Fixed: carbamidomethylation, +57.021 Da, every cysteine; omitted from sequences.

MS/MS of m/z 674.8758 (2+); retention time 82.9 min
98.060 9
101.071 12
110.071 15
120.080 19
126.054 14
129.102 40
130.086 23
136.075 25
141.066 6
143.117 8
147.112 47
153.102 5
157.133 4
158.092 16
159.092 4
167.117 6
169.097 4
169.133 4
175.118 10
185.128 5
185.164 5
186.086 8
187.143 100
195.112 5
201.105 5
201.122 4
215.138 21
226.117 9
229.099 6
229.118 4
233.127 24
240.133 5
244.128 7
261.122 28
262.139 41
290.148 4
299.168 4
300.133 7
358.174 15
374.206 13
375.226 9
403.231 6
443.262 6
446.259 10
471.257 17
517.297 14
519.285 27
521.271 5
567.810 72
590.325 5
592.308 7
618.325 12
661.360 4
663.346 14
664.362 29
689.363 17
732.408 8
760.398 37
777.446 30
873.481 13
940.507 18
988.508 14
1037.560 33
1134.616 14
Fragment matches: 147.112 y1 +K | 262.139 y2 +D | 375.226 y3 +I | 446.259 y4 +A | 517.297 y5 +A | 664.362 y6 +F | 777.446 y7 +L | 940.507 y8 +Y | 1037.560 y9 +P | 519.285 y9++ | 1134.616 y10 +P | 567.810 y10++ | 215.138 b2 +TL | 129.102 y1-H2O | 130.086 y1-NH3 | 244.128 y2-H2O | 187.143 a2 | 157.133 internal AI-CO | 167.117 internal PP-CO | 185.128 internal AI | 195.112 internal PP | 201.122 internal ID-CO | 229.118 internal ID | 233.127 internal PY-CO | 261.122 internal PY | 290.148 internal FAA | 358.174 internal PPY | 374.206 internal PYL | 403.231 internal LFAA | 471.257 internal LPPY | 521.271 internal PYLF | 592.308 internal PYLFA | 618.325 internal PPYLF | 663.346 internal PYLFAA | 689.363 internal PPYLFA | 120.080 imm F | 136.075 imm Y
Peptide: TLPPYLFAAIDK (confidence 0.99)
Modified residues: none
Chemical formula: C66H101N13O17
Monoisotopic mass: 1347.7438 Da
Matched intensity: 76%
Bond coverage: 10 of 11
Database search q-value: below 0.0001
Observed mass: 1347.737 Da

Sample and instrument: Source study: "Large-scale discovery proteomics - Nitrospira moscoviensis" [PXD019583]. Sample from Nitrospira moscoviensis. Recorded for this sample: run type: fraction series; strain: M-1; genome: NZ_CP011801.1; material: cells; medium: NOB mineral salts medium with nitrite; setting: membrane bioreactor, steady state; extract: soluble protein fraction, high pH reversed-phase fractionated; fraction: high pH fraction 6. The peptides result from digestion with trypsin. Instrument = Q Exactive.